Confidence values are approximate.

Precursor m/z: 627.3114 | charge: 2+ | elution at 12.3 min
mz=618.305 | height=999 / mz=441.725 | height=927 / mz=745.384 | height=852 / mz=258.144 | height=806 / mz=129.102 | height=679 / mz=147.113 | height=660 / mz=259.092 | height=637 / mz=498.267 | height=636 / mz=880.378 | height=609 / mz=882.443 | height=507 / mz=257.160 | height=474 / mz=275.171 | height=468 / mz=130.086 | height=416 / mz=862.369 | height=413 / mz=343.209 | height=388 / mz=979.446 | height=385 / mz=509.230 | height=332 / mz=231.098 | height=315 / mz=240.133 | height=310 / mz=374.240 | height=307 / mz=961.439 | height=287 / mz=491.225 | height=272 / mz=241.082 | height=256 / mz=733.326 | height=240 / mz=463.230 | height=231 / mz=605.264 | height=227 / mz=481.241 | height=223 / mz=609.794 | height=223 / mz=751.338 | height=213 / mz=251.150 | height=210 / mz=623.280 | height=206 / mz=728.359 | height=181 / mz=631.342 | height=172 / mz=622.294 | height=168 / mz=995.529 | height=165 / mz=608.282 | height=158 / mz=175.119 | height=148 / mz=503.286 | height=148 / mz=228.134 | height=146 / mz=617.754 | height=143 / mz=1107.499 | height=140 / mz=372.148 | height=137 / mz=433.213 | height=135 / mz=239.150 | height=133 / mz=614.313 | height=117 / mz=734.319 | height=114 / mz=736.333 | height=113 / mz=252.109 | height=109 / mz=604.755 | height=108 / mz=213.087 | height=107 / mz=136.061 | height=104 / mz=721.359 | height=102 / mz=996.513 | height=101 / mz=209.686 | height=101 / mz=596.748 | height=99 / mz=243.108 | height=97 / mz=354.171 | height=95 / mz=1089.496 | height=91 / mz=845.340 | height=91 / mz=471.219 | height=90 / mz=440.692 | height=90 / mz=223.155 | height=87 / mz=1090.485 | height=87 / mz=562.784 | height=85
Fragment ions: 618.31: prec-H2O++, 441.73: y7++, 745.38: y6, 258.14: y2-NH3, 129.10: y1-H2O, 147.11: y1, 259.09: b2, 498.27: y8++, 880.38: b7, 882.44: y7, 257.16: y2-H2O, 275.17: y2, 130.09: y1-NH3, 862.37: b7-H2O, 979.45: b8, 509.23: b4, 231.10: a2, 374.24: y3, 961.44: b8-H2O, 491.23: b4-H2O, 241.08: b2-H2O, 733.33: b6-H2O, 605.26: b5-H2O, 481.24: a4, 751.34: b6, 251.15: int. LH, 623.28: b5, 728.36: y6-NH3, 631.34: y5, 995.53: y8, 503.29: y4, 228.13: int. VQ, 1107.50: b9, 372.15: int. NQE, 433.21: y7-NH3++, 614.31: y5-NH3, 252.11: int. HN, 243.11: int. NQ, 1089.50: b9-H2O, 471.22: int. NQEV, 440.69: b7++, 223.16: int. LH-CO, 1090.49: b9-NH3, 562.78: y9++
Rank 1: EELHNQEVQK 99%
Molecular formula: C52H84N16O20; Mass error: +2.8 ppm; Matched intensity: 83%; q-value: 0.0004; Protein: Non-POU domain-containing octamer-binding protein (NONO, Q15233); Specificity: one end was not made by the enzyme; Residues whose order the peaks leave open: none

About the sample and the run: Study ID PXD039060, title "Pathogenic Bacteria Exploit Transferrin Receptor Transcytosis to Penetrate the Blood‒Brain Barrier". Sample species: Homo sapiens. Conditions of this sample: strain: HBMEC (human brain microvascular endothelial cells). Cleaved with trypsin. MS2 spectra: HCD, acquired on Q Exactive HF.